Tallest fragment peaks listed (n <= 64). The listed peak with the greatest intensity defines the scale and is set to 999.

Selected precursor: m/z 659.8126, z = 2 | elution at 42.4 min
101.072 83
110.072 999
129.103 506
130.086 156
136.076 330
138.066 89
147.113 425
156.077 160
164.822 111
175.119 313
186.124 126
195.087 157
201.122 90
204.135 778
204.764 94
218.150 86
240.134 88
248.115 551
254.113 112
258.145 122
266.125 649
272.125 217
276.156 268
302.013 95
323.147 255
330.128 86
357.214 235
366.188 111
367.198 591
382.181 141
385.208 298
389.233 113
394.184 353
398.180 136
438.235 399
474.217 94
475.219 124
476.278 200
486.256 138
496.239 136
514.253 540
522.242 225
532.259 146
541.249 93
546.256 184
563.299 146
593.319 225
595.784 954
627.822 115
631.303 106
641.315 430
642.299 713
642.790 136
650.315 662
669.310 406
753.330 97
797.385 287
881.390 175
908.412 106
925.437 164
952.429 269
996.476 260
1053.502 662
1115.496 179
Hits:
1. GAHGAQFPDAYGK - 99%
Elemental formula: C59H83N17O18; Precursor error: +0.3 ppm; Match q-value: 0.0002; Species: Homo sapiens
Peak labels:
- 147.113: y1
- 204.135: y2
- 367.198: y3
- 438.235: y4
- 650.315: y6
- 797.385: y7
- 925.437: y8
- 996.476: y9
- 1053.502: y10
- 595.784: y11++
- 631.303: y12++
- 266.125: b3
- 323.147: b4
- 394.184: b5
- 522.242: b6
- 669.310: b7
- 881.390: b9
- 952.429: b10
- 1115.496: b11
- 129.103: y1-H2O
- 130.086: y1-NH3
- 186.124: y2-H2O
- 908.412: y8-NH3
- 248.115: b3-H2O
- 101.072: a2
- 366.188: a5
- 641.315: a7
- 195.087: HG internal
- 110.072: immonium H
- 136.076: immonium Y

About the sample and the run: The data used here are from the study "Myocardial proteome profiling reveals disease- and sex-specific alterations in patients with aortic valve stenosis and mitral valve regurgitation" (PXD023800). Organism(s): Homo sapiens. Experimental condition: run type: pooled QC; method: Q Exactive HF-X, label-free data-dependent acquisition, unfractionated. Digestion protease: trypsin. Fragmentation by HCD.